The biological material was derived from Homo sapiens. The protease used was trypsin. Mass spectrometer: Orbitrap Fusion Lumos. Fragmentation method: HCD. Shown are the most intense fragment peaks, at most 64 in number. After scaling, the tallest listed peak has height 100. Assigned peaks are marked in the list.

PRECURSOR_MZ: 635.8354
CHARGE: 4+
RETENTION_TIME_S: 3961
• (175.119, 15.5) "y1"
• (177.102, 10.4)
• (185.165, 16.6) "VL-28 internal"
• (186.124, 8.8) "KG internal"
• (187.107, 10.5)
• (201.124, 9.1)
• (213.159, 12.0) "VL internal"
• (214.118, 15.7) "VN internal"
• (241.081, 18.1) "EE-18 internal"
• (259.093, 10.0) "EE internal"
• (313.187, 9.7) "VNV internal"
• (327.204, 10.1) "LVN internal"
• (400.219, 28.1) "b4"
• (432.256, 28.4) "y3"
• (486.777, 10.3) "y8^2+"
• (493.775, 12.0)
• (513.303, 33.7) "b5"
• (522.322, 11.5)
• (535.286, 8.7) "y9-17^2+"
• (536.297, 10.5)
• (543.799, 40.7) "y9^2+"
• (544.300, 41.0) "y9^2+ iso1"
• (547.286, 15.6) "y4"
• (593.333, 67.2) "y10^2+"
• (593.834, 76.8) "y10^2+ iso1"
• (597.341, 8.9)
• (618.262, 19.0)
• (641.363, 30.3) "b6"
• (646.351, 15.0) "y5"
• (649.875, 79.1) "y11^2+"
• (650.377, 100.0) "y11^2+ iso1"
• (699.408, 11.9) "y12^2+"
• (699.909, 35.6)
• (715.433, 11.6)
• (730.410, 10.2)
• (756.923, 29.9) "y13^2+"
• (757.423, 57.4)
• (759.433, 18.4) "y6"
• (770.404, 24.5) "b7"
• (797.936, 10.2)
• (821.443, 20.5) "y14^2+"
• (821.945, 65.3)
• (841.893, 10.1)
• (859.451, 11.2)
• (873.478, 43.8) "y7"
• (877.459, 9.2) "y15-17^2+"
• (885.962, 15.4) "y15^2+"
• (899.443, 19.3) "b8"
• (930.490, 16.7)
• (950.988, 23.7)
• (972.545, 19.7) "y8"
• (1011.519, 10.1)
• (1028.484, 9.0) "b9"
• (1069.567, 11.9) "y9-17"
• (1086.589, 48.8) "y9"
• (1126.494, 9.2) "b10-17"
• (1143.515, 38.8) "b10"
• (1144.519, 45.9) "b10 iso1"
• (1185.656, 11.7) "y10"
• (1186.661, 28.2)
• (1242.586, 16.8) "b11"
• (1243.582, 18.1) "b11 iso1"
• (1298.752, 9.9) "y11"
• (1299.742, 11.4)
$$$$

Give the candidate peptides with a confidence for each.
DKGVLQEEEDVLVNVNLVDKER, 99%